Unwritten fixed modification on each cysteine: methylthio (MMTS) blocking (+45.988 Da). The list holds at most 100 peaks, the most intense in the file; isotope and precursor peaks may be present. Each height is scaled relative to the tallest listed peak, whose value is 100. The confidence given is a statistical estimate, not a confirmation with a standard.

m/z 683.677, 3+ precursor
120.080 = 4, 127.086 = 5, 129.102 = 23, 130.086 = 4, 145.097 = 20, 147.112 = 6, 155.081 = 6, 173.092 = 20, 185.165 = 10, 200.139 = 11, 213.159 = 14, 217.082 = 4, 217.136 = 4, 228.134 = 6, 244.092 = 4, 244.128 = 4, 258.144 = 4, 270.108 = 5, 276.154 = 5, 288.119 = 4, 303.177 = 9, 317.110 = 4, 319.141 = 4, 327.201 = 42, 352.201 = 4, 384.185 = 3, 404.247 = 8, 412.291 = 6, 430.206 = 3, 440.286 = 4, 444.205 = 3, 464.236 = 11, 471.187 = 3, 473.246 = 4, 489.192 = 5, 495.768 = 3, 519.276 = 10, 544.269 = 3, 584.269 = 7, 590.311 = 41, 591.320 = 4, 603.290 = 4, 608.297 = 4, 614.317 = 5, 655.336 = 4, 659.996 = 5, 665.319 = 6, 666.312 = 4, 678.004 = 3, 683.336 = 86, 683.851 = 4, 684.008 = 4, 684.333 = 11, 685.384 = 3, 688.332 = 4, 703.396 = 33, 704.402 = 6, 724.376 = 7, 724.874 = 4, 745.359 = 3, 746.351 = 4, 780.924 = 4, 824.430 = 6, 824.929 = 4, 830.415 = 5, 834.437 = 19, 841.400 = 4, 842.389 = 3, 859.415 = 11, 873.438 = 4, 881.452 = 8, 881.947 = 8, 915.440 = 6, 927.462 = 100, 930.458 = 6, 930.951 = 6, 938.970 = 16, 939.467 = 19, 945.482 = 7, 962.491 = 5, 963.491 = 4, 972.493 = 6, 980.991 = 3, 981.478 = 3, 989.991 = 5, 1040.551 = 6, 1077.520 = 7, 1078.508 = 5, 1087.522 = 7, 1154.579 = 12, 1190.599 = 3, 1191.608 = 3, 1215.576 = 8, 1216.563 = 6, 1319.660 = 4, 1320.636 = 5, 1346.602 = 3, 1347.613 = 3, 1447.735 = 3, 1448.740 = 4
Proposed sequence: ATDNSIKEIDQMIADKEK
Confidence: 99%
Not ruled out: none close
Modifications: none; Elemental formula: C85H145N23O33S; Theoretical neutral mass: 2048.0096 Da; Cleavages seen: 17 of 17; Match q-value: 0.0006; Residues the ladder does not order: none
Ions assigned:
147.11  y1
276.15  y2
404.25  y3
519.28  y4
590.31  y5
703.40  y6
352.20  y6^2
834.44  y7
962.49  y8
1077.52  y9
1190.60  y10
1319.66  y11
1447.74  y12
724.38  y12^2
780.92  y13^2
824.43  y14^2
881.45  y15^2
938.97  y16^2
660.00  y17^3
173.09  b2
288.12  b3
489.19  b5
859.42  b8
430.21  b8^2
972.49  b9
1087.52  b10
544.27  b10^2
1215.58  b11
608.30  b11^2
1346.60  b12
129.10  y1-H2O
130.09  y1-NH3
258.14  y2-H2O
685.38  y6-H2O
945.48  y8-NH3
473.25  y8-NH3^2
930.46  y16-NH3^2
980.99  y17-NH3^2
155.08  b2-H2O
270.11  b3-H2O
471.19  b5-H2O
584.27  b6-H2O
841.40  b8-H2O
842.39  b8-NH3
145.10  a2
678.00  precursor-NH3^3
217.08  int TD
244.09  int DQ
244.13  int DK
317.11  int DNS
444.21  int ADKE
591.32  y5 13C
704.40  y6 13C
724.87  y12^2 13C
824.93  y14^2 13C
881.95  y15^2 13C
930.95  y16-NH3^2 13C
939.47  y16^2 13C
963.49  y8 13C
1191.61  y10 13C
1347.61  b12 13C
1448.74  y12 13C

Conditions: The digesting enzyme was trypsin. Peptide fragmentation: HCD.